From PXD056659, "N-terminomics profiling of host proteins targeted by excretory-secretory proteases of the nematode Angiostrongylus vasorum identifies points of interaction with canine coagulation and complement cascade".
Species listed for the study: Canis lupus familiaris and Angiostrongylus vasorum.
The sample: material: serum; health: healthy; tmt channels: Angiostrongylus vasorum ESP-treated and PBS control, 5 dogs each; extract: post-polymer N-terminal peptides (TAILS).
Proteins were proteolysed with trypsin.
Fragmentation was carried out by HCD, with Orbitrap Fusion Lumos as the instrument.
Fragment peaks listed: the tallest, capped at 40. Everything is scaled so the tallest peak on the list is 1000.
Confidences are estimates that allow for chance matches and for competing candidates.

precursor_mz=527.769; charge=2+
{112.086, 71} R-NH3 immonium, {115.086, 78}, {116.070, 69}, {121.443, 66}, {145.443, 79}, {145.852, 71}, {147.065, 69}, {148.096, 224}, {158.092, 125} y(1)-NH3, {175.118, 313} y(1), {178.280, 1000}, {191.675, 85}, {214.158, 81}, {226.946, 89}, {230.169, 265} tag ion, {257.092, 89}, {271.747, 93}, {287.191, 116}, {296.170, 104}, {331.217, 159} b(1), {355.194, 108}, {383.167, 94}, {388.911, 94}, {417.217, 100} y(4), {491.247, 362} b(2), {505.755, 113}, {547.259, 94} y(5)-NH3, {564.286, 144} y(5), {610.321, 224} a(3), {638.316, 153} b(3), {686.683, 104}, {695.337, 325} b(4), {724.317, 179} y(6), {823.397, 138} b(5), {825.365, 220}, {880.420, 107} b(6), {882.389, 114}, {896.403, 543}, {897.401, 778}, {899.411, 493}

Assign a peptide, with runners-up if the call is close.
[+229.1629]-TC[+57.0215]FGQGR
Match confidence: very high

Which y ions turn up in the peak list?
y1, y4, y5 and y6.

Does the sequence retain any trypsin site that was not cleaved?
None present.

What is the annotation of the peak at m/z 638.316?
m/z 638.316 = b(3); the first 3 residues (TCF), charge 1+.